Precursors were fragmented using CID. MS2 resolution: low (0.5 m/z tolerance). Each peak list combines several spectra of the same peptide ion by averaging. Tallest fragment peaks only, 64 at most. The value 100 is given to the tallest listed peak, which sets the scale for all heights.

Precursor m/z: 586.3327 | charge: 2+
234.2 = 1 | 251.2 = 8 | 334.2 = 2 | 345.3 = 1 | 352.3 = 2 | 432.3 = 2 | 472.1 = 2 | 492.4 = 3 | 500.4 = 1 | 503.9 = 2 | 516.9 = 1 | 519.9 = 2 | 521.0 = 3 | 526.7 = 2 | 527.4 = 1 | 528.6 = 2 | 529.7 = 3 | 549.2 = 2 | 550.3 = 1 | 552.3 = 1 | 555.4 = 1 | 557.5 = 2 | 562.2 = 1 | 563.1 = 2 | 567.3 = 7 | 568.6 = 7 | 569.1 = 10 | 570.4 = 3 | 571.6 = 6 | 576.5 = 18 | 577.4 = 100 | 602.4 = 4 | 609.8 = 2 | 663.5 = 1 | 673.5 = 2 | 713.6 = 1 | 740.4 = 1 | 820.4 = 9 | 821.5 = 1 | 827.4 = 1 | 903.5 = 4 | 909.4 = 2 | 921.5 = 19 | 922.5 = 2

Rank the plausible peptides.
{"LHTFAGLSGLR": "99%"}

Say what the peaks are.
b2 251.2, b3-H2O 334.2, y10-H2O++ 521.0, y10++ 529.7, b5 570.4, p-H2O++ 577.4, y6 602.4, y7 673.5, y8 820.4, y8 isotope 821.5, y9-H2O 903.5, y9 921.5, y9 isotope 922.5

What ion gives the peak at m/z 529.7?
m/z 529.7 is due to y10++, that is, the last 10 residues (HTFAGLSGLR), charge 2+.

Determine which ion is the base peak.
The signal at m/z 577.4 is annotated p-H2O++: the whole peptide after loss of water.

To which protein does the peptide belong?
Insulin-like growth factor-binding protein complex acid labile subunit (Igfals, P35859), residues 403 to 413.

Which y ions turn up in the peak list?
y6, y7, y8, y9 and y10.